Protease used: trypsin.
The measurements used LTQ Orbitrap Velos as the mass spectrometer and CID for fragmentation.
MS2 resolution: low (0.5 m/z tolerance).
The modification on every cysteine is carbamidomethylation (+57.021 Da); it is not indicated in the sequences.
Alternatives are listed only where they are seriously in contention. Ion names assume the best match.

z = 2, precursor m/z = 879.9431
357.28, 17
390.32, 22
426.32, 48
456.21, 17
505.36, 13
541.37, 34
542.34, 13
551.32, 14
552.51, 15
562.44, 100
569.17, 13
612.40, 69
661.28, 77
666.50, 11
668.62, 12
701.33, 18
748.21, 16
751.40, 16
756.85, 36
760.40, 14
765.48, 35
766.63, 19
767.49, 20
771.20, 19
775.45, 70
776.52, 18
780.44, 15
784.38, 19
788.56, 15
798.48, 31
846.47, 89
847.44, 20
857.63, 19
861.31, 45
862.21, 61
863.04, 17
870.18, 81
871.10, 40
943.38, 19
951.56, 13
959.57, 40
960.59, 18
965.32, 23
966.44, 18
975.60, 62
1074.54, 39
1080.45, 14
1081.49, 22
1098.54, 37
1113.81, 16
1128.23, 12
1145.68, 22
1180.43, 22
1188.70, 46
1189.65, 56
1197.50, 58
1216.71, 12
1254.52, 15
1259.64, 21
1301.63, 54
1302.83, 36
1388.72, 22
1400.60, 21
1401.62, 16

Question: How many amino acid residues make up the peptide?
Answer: The peptide has 16 residues.

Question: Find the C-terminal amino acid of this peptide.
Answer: That is arginine (R).

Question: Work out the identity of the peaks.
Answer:
390.32	y3+ +NTR
505.36	y4+ +D
562.44	y5+ +G
661.28	y6+ +V
760.40	y7+ +V
975.60	y9+ +TN
1145.68	y11+ +GI
1259.64	y12+ +N
1388.72	y13+ +E
751.40	y14++ +I
784.38	b7+
1098.54	b10+ +TNV
1197.50	b11+ +V
1254.52	b12+ +G
767.49	b7-NH3+
1080.45	b10-H2O+
1081.49	b10-NH3+

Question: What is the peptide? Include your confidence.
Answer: AWIENGITNVVGDNTR
ID confidence: 0.99